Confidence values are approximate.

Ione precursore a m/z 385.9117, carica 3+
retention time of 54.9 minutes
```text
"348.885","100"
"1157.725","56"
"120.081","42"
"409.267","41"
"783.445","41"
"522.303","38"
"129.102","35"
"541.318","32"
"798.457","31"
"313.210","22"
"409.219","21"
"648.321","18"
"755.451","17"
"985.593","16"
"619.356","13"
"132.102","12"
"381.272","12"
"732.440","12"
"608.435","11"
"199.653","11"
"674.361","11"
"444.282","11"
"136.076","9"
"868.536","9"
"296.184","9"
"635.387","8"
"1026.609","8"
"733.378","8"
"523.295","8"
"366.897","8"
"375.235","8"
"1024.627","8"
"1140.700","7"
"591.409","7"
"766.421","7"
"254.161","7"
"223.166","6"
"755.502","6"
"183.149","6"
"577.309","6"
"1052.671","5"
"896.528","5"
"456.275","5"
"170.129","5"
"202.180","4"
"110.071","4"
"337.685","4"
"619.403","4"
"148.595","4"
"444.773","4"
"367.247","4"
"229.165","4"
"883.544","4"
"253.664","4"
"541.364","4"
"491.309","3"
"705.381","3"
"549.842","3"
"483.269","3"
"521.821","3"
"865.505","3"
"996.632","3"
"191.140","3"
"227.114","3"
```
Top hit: RRIDLELKL
Estimated confidence: 0.99
Calculated monoisotopic mass: 1154.7135 Da
Precursor mass error: -0.2 ppm
Bond coverage: 5 of 8
Source protein: Actin filament-associated protein 1-like 1 (AFAP1L1, Q8TED9)
Protein positions: 682-690
Precursor neutral mass: 1154.713 Da
Residues the ladder does not order: I3-D4, L5-E6
Marked peaks:
mz,ion
132.102,y1
148.595,b2-NH3++
296.184,b2-NH3
313.210,b2
409.267,b3-NH3
491.309,y8-H2O++
541.318,b4
755.451,a6
766.421,b6-NH3
783.445,b6
868.536,a7
896.528,b7
996.632,a8
1024.627,b8
Probably co-isolated: RRLPIFSRL (3+), giving y3 375.235, y4 522.303, y5 635.387, y6 732.440

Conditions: In terms of species, the sample is from Homo sapiens. Sample details: material: lung tumor tissue; clinical group: non-small cell lung carcinoma; extract: MHC class I immunoprecipitation (W6/32), eluted peptides. Keep in mind that nobody digested this sample with a protease before measuring it. MS instrument: orbitrap.